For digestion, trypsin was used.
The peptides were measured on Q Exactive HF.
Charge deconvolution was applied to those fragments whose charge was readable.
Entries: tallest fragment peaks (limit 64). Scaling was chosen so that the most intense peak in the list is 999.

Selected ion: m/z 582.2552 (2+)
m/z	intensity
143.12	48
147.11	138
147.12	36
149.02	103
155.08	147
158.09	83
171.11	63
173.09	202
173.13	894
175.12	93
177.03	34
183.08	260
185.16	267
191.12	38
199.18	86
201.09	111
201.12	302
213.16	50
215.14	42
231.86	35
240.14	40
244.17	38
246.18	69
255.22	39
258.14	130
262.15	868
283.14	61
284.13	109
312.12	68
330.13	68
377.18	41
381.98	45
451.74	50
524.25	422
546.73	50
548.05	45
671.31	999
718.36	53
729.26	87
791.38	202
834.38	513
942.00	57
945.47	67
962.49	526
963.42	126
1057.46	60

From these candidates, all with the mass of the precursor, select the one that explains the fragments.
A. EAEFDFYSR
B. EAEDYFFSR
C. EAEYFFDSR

C
Number of matched b and y ions: 6 for A, 6 for B and 9 for C.

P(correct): 0.99
Fragment annotation: 158.09 [y1-NH3], 173.09 [a2], 175.12 [y1], 183.08 [b2-H2O], 201.09 [b2], 262.15 [y2], 312.12 [b3-H2O], 330.13 [b3], 377.18 [y3], 524.25 [y4], 671.31 [y5], 834.38 [y6], 963.42 [y7]